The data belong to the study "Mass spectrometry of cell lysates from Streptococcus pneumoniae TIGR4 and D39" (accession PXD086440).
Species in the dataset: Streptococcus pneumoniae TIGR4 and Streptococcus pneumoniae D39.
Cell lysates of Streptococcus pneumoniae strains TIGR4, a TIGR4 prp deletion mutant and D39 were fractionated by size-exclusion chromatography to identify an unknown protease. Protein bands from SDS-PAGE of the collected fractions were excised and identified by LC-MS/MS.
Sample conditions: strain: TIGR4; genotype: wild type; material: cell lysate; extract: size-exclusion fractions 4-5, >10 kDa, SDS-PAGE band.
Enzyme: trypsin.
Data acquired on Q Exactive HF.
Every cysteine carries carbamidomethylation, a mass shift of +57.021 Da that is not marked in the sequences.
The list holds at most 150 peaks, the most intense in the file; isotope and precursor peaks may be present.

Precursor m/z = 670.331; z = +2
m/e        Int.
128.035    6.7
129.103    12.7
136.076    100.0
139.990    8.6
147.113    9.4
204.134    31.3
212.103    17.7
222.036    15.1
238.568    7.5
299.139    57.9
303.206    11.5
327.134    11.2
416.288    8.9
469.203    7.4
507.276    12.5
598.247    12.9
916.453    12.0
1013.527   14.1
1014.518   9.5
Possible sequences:
  YYPNEQELVGK, probability 99%
Chemical formula: C61H90N14O20 | Bond coverage: 5 of 10 | Taxon: Streptococcus pneumoniae | Residues whose order the peaks leave open: P3-E7
Marked peaks: y1-H2O at 129.103, Y immonium at 136.076, y1 at 147.113, y2 at 204.134, int PN at 212.103, a2 at 299.139, y3 at 303.206, b2 at 327.134, y4 at 416.288, int PNEQ at 469.203, int PNEQE at 598.247, y9 at 1013.527